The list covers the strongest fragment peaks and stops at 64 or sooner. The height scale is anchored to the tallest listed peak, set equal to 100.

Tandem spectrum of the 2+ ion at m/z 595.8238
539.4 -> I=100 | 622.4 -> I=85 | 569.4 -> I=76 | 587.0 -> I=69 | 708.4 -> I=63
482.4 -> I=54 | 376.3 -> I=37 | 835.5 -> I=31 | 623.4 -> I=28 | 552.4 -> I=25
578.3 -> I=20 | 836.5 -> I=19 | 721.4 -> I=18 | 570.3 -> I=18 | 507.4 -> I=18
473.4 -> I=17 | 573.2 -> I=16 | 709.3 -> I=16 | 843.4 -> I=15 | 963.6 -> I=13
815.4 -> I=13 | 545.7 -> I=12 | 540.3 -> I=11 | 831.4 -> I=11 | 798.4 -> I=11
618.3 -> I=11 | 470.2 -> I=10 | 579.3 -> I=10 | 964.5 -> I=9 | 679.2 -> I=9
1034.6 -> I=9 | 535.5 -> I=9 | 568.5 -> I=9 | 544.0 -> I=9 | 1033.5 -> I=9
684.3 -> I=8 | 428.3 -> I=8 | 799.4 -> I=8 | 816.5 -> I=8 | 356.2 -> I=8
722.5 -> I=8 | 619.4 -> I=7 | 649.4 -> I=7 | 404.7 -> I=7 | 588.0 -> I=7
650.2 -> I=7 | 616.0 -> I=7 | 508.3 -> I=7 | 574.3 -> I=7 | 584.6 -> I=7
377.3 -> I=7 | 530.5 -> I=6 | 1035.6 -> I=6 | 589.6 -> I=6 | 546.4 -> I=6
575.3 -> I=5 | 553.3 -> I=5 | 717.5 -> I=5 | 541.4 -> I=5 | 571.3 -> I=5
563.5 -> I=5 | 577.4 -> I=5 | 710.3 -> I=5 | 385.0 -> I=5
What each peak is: 356.2 b3; 376.3 y1; 377.3 y1+i; 470.2 b4; 482.4 y6^2; 507.4 y2; 508.3 y2+i; 552.4 b5-17; 553.3 b5-17+i; 569.4 b5; 570.3 b5+i; 587.0 precursor-18^2; 622.4 y3; 623.4 y3+i; 684.3 b6; 721.4 y4; 722.5 y4+i; 798.4 b7-17; 815.4 b7; 816.5 b7+i; 835.5 y5; 836.5 y5+i; 963.6 y6; 964.5 y6+i
Proposed sequence: NLQNVDMK(tmt)
Reliability: almost certain, 99%
Not ruled out: none
Mods: a TMT 6/10/11-plex tag on K8
Chemical formula: C47[13C]4H88N13[15N]O16S
Precursor error: +0.2 ppm
Matched intensity: 54%
Cleavages seen: 6 of 7
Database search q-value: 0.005
Species: Homo sapiens
Observed mass: 1189.633 Da

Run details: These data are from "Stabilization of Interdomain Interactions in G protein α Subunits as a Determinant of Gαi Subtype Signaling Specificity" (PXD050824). Sample origin: Homo sapiens. Protease used: trypsin. Instrument used: Orbitrap Fusion. Fragmentation used: CID. Low-resolution MS/MS; allow 0.5 m/z on fragment masses.